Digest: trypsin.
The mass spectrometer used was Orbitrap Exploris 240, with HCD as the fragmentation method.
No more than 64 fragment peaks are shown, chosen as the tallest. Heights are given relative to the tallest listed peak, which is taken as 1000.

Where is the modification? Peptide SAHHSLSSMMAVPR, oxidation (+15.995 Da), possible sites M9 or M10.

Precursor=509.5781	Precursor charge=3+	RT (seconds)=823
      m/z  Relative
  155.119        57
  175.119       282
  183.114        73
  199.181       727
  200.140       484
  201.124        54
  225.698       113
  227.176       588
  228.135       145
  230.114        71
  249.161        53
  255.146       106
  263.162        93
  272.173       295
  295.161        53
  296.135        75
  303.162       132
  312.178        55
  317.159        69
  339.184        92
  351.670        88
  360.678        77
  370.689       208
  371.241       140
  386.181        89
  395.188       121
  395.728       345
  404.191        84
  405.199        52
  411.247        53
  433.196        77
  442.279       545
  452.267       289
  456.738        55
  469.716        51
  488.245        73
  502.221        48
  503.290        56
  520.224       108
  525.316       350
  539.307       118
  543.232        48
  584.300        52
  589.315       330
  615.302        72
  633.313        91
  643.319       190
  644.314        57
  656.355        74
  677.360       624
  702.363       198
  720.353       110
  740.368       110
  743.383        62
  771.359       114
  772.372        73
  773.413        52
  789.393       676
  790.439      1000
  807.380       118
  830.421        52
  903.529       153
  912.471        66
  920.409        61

Placement on M10 fits y5^2+ at 295.161, b9^2+ at 469.716 and y5 at 589.315; placement on M9 does not. The modification is located at M10, i.e. SAHHSLSSMM[+15.9949]AVPR.

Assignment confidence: high
Identified fragments: [(175.119, "y1"), (272.173, "y2"), (371.241, "y3"), (442.279, "y4"), (589.315, "y5"), (295.161, "y5^2+"), (296.135, "b3"), (433.196, "b4"), (520.224, "b5"), (633.313, "b6"), (317.159, "b6^2+"), (720.353, "b7"), (360.678, "b7^2+"), (807.380, "b8"), (404.191, "b8^2+"), (469.716, "b9^2+"), (543.232, "b10^2+"), (255.146, "y2-17"), (525.316, "y5-64"), (263.162, "y5-64^2+"), (656.355, "y6-64"), (830.421, "y8-64"), (502.221, "b5-18"), (615.302, "b6-18"), (351.670, "b7-18^2+"), (395.188, "b8-18^2+"), (920.409, "b9-18"), (405.199, "a4"), (488.245, "prec-64^3+")]